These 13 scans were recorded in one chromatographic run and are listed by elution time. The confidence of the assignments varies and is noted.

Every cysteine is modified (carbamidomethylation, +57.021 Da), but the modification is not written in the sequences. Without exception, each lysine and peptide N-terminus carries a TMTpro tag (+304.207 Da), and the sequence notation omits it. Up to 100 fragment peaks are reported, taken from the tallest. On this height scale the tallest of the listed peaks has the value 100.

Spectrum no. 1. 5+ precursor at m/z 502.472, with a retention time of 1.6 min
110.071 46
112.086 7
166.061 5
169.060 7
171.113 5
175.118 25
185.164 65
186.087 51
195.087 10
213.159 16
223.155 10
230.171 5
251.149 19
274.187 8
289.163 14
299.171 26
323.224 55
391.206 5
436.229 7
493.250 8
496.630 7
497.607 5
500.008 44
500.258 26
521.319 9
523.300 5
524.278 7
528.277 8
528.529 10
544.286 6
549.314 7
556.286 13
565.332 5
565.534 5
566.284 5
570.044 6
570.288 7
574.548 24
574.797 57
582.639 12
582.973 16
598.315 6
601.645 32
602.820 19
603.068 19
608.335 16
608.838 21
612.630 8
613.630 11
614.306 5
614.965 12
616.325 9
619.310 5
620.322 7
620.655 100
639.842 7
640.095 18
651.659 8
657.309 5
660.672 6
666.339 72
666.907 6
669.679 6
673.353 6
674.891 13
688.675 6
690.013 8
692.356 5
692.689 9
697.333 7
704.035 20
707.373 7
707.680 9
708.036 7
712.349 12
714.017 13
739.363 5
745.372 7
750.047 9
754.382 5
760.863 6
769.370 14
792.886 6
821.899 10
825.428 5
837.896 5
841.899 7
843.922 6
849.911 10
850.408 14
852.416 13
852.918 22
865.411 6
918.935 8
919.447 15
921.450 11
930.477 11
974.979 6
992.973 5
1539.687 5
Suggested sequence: unidentified
Measured neutral mass: 2507.324 Da

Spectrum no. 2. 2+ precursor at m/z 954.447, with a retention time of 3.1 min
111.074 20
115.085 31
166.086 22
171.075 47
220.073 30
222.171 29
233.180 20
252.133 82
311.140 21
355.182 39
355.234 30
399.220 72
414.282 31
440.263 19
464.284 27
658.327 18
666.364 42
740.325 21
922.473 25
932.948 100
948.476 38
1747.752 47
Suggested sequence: AENEEAAACPAWER, probability 0.60
Measured neutral mass: 1906.879 Da
Explained peaks:
mz,ion
948.476,b6
658.327,y5

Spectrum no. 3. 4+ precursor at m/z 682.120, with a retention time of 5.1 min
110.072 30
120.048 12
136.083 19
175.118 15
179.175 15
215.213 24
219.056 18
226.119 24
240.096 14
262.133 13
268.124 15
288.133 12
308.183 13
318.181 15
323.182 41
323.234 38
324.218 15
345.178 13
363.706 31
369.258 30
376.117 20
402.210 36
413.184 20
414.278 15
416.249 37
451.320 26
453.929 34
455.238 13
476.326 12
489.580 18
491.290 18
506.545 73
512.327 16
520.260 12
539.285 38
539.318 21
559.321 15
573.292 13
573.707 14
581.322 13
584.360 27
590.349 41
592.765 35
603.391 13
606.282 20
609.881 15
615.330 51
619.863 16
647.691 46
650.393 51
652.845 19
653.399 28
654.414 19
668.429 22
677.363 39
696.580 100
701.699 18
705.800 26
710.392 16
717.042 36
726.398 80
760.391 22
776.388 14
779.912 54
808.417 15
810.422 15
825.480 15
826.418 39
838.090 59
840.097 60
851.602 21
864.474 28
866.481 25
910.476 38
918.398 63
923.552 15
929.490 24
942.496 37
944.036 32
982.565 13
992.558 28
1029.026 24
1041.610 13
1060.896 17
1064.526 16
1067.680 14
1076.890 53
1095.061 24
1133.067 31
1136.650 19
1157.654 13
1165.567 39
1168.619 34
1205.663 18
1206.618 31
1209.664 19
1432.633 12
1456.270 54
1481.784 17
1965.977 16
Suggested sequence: none found
Measured neutral mass: 2724.451 Da

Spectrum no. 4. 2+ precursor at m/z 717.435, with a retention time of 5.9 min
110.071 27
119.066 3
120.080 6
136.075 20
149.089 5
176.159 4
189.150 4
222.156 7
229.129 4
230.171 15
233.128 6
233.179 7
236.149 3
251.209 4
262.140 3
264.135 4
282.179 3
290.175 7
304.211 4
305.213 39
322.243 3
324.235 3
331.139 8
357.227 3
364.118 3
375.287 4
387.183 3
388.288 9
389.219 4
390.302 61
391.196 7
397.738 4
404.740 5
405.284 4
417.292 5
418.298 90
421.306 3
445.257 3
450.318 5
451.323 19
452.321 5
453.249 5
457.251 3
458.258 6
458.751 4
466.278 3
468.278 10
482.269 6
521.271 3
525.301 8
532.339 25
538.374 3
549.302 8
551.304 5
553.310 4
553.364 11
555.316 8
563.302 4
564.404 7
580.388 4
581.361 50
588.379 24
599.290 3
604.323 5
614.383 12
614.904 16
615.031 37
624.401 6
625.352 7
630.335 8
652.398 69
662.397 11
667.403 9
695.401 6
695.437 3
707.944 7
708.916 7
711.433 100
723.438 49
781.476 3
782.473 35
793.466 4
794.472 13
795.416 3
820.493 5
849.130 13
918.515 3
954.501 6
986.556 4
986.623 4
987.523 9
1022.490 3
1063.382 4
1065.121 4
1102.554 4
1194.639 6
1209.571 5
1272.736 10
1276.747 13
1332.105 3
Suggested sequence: LTGFPYK, probability 0.35
Measured neutral mass: 1432.855 Da
Explained peaks:
mz,ion
711.433,y3
418.298,b1
390.302,a1
723.438,b4
305.213,cleaved tag
136.075,Y immonium
451.323,y1
614.383,y2
708.916,parent-NH3^2
458.258,y5^2
120.080,F immonium
820.493,b5
695.437,a4

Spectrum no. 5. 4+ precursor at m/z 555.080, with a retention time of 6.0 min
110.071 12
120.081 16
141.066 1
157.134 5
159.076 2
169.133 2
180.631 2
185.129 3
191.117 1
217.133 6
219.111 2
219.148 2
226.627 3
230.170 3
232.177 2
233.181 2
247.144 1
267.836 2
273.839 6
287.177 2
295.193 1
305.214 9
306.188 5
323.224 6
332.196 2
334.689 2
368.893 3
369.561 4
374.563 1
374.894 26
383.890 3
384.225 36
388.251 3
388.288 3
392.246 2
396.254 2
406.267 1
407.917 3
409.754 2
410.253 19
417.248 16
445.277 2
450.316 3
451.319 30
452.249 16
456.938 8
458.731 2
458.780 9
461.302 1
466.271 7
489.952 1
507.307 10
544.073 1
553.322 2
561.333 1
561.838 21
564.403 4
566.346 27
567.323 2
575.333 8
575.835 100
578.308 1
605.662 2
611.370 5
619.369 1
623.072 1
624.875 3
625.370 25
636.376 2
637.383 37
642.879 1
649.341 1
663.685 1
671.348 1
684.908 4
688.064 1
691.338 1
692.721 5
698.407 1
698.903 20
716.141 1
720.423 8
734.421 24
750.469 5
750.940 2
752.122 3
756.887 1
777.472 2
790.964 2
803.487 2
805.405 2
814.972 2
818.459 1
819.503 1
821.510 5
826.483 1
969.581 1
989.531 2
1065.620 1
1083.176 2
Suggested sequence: SLGTRPPHVFAIADK, probability 0.99
Calculated mass: 2216.2927 Da
Species: Homo sapiens
Measured neutral mass: 2216.291 Da
Explained peaks:
mz,ion
575.835,b8^2
637.383,y3
384.225,b8^3
451.319,y1
566.346,y2
625.370,b9^2
734.421,b11^2
698.903,b10^2
410.253,b5^2
417.248,b9^3
120.081,F immonium
110.071,H immonium
507.307,b7^2
458.780,b6^2
305.214,cleaved tag
466.271,b10^3
821.510,y5
750.469,y4
157.134,AI-CO internal
185.129,AI internal
392.246,b1
803.487,y5-H2O
567.323,b8-NH3^2
219.148,VF-CO internal
790.964,b12^2
219.111,FA internal
159.076,GT internal
332.196,FAI internal
247.144,VF internal
489.952,b11^3
826.483,b13^2
191.117,FA-CO internal
649.341,PPHVFA internal
578.308,PPHVF internal
819.503,b5
619.369,y3-H2O
141.066,GT-H2O internal

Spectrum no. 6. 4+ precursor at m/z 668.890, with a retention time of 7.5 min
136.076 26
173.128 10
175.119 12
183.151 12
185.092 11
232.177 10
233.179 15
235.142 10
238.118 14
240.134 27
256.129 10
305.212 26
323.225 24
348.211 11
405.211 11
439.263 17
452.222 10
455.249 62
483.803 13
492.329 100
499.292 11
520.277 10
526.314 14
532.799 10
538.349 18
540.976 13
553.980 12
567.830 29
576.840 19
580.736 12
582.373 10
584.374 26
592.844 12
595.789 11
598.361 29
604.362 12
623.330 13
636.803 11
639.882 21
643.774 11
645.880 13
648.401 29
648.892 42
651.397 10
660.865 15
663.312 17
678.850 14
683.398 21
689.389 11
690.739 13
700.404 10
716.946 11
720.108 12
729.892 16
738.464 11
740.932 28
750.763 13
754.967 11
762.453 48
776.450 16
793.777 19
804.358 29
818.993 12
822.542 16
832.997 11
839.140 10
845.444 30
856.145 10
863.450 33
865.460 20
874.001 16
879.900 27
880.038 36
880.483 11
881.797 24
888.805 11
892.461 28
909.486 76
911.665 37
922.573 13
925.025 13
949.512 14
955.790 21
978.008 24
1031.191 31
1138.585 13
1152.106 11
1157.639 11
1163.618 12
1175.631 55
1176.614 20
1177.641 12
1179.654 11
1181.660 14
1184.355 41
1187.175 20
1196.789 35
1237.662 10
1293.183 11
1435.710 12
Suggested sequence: FKVPSEPSALVPESAPRPR, probability 0.99
Calculated mass: 2671.5307 Da
Species: Homo sapiens
Measured neutral mass: 2671.531 Da
Explained peaks:
mz,ion
492.329,b3^2
909.486,y8
455.249,y8^2
1175.631,y11-NH3
648.892,b6^2
845.444,y16^2
892.461,y8-NH3
740.932,b8^2
584.374,b5^2
305.212,cleaved tag
639.882,b6-H2O^2
683.398,y6
874.001,b11-NH3^2
776.450,b9^2
238.118,PSA-H2O internal
175.119,y1
832.997,b10^2
256.129,PSA internal

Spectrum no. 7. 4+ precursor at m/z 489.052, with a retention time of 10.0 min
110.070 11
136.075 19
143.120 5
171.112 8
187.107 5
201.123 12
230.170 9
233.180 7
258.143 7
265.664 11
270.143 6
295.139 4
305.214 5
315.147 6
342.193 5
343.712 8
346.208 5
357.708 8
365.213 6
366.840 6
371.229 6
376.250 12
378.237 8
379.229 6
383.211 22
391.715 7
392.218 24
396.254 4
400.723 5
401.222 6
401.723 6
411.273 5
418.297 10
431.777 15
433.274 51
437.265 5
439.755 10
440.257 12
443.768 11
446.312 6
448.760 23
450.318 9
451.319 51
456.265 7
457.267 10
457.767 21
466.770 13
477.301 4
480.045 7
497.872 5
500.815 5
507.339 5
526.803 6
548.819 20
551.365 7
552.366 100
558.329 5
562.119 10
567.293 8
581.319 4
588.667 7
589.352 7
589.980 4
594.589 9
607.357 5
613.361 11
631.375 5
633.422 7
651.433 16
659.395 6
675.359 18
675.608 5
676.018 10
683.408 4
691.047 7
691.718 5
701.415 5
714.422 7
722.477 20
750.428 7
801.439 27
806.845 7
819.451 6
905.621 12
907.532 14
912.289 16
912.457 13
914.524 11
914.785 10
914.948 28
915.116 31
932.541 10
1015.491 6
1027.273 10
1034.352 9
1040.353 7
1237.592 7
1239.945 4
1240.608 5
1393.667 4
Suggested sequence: GAPTTSLISVAVTK, probability 0.99
Calculated mass: 1952.1803 Da
Species: Homo sapiens
Measured neutral mass: 1952.179 Da
Explained peaks:
mz,ion
552.366,y2
433.274,b2
451.319,y1
801.439,b6-H2O
722.477,y4
651.433,y3
613.361,b4-H2O
914.524,b7-H2O
932.541,b7
714.422,b5-H2O
258.143,SVA internal
633.422,y3-H2O
371.229,ISVA internal
819.451,b6
270.143,APT internal
631.375,b4
411.273,y5^2
305.214,cleaved tag

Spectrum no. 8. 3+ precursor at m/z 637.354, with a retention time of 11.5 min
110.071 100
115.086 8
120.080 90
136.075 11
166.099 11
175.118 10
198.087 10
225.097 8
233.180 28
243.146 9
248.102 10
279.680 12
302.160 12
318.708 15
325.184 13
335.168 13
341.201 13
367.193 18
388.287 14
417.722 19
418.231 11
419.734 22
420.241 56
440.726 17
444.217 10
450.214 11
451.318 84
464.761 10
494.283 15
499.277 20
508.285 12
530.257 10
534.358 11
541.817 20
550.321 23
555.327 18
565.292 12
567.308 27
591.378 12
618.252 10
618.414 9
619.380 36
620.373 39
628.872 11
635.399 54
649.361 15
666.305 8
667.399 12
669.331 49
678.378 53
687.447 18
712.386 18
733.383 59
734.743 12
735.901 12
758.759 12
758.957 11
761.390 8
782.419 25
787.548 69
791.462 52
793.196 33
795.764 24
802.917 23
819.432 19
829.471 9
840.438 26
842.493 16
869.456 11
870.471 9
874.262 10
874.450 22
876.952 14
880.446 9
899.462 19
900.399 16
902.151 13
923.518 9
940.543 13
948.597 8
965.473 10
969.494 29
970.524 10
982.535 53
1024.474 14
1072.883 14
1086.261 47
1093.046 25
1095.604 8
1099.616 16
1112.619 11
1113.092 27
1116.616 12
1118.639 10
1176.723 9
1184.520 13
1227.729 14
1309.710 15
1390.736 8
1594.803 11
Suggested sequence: MELLHSLLPQGPDR, probability 0.99
Calculated mass: 1909.0416 Da
Species: Homo sapiens
Measured neutral mass: 1909.040 Da
Explained peaks:
mz,ion
110.071,H immonium
678.378,b3
982.535,y9
791.462,b4
669.331,y6
782.419,y7
499.277,b6-H2O^2
335.168,y6^2
508.285,b6^2
565.292,b2
464.761,b5^2
175.118,y1
444.217,y4

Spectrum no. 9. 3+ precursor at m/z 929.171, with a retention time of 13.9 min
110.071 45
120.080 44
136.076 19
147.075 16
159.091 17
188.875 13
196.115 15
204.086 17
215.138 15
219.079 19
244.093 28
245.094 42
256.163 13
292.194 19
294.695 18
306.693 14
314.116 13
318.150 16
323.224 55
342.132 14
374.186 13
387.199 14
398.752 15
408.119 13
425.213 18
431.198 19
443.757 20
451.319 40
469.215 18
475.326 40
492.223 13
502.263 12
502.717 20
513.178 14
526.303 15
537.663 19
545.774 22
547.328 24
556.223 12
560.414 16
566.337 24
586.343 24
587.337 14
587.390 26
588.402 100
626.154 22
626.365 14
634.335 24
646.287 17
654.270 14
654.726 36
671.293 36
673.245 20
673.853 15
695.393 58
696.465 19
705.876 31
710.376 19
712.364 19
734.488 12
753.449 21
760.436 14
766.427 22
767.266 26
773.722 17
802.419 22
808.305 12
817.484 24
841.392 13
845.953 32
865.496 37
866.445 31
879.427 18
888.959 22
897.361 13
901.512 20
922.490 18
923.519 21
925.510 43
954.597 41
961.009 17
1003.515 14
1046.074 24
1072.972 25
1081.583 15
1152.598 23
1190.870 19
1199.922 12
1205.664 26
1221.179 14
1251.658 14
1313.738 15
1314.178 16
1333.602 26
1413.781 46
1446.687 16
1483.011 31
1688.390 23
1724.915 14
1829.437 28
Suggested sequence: LGIPM(ox)SVLM(ox)GANIASEVADEK, probability 0.90
Calculated mass: 2784.4898 Da
Species: Homo sapiens
Measured neutral mass: 2784.491 Da
Explained peaks:
mz,ion
588.402,b3
695.393,y3
954.597,b7-CH4SO
475.326,b2
451.319,y1
865.496,y5
1152.598,y8
766.427,y4
901.512,b6-H2O
560.414,a3
1081.583,y7

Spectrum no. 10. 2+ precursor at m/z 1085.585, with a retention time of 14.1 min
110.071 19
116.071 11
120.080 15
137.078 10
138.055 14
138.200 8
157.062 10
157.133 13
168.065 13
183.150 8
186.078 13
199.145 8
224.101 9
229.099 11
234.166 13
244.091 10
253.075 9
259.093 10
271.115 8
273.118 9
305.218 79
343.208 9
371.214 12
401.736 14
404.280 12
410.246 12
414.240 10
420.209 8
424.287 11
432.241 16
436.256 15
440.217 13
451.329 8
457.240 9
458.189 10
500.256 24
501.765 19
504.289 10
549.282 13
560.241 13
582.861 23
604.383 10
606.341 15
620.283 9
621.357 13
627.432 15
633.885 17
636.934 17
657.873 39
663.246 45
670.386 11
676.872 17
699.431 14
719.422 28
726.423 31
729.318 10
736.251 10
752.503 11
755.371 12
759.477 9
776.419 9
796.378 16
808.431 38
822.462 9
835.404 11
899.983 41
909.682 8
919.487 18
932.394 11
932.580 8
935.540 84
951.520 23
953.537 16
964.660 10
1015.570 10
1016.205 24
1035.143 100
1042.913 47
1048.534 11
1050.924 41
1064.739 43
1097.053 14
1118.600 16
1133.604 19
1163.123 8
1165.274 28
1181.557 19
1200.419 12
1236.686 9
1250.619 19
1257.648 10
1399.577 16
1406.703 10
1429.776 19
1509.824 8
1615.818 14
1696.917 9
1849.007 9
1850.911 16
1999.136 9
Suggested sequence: VNGSEQTVVAFFIMPAR, probability 0.90
Calculated mass: 2169.1577 Da
Species: Homo sapiens
Measured neutral mass: 2169.155 Da
Explained peaks:
mz,ion
1133.604,y10-NH3
919.487,b6
120.080,F immonium
404.280,b1
343.208,y3
1696.917,b13

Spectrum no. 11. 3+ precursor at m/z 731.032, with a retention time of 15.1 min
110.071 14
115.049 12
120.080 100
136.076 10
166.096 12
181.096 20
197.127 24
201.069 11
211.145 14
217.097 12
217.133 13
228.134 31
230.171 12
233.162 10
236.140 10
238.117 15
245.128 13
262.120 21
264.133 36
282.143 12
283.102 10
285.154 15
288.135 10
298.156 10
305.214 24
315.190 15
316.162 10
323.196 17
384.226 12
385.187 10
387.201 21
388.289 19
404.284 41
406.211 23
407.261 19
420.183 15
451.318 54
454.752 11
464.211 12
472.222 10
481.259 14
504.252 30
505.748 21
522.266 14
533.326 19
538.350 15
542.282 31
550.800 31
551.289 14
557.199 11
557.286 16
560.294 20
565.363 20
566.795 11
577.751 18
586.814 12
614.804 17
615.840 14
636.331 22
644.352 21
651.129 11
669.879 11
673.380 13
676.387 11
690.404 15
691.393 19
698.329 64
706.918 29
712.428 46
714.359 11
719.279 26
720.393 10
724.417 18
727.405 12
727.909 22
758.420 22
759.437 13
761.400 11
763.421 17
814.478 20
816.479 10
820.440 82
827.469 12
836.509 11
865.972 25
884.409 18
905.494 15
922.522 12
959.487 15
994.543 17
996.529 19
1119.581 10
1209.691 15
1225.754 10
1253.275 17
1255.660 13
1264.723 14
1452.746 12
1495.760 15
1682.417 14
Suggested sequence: DYDWPFGTFFCK, probability 0.90
Calculated mass: 2190.0741 Da
Species: Homo sapiens
Measured neutral mass: 2190.074 Da
Explained peaks:
mz,ion
120.080,F immonium
698.329,b3
451.318,y1
305.214,cleaved tag
758.420,y3
884.409,b4
136.076,Y immonium

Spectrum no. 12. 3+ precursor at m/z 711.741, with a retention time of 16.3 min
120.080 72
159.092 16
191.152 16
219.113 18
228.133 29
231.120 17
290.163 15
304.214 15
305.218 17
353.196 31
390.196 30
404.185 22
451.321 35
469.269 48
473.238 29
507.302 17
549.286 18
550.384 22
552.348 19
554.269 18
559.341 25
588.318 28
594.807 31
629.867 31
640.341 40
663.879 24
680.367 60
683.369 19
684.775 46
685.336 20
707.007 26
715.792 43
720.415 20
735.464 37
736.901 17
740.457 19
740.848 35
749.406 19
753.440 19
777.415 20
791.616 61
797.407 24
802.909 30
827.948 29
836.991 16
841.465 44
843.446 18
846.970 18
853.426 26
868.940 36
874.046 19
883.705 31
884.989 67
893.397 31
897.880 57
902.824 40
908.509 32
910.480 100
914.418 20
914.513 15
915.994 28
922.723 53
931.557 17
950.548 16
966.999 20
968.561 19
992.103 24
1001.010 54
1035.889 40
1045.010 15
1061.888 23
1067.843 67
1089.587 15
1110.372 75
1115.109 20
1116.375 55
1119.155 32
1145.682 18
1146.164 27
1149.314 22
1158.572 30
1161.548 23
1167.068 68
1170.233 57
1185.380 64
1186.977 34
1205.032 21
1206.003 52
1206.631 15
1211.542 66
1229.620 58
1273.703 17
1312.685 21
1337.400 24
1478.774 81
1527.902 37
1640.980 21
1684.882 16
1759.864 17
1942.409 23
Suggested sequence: EDFTLLDFINAVK, probability 0.90
Calculated mass: 2132.2015 Da
Species: Homo sapiens
Measured neutral mass: 2132.201 Da
Explained peaks:
mz,ion
910.480,b5
120.080,F immonium
841.465,y12-H2O^2
735.464,y4
451.321,y1
797.407,b4
550.384,y2
549.286,b2

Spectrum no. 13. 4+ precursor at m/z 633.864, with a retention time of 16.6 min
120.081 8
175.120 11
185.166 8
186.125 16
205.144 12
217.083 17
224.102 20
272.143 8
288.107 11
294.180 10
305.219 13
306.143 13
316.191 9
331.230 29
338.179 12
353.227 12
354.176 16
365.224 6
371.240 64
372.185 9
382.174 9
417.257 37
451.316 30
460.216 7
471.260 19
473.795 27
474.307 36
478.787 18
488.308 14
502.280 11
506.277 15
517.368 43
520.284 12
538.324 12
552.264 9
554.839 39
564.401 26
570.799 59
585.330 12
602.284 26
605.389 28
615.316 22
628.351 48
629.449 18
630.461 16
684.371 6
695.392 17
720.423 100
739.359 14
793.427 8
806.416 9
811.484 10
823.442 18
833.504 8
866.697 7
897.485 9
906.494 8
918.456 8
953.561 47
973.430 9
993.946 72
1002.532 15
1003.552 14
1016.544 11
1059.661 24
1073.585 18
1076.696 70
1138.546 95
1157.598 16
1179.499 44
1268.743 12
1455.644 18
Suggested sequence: ATTAALLLEAQAATGFLVDPVR, probability 0.90
Calculated mass: 2531.4284 Da
Species: Homo sapiens
Measured neutral mass: 2531.427 Da
Explained peaks:
mz,ion
720.423,b5
371.240,y3
628.351,y12-H2O^2
1059.661,b8
186.125,y3^2
1003.552,y9
585.330,y5
353.227,y3-H2O
502.280,y9^2
175.120,y1
833.504,b6
120.081,F immonium

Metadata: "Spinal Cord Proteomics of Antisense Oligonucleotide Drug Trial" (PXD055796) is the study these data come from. The sample was sourced from Homo sapiens. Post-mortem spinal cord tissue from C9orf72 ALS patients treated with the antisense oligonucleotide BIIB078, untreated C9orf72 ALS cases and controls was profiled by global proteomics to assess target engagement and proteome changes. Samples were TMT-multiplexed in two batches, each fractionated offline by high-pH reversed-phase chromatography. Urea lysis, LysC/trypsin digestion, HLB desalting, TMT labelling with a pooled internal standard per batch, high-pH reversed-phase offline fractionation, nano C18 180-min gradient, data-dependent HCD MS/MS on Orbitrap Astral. The sample: run type: fraction series; material: spinal cord tissue; extract: high-pH reversed-phase peptide fraction; fraction: 25. Proteolysis: trypsin. Fragmentation: HCD; instrument: Orbitrap Astral.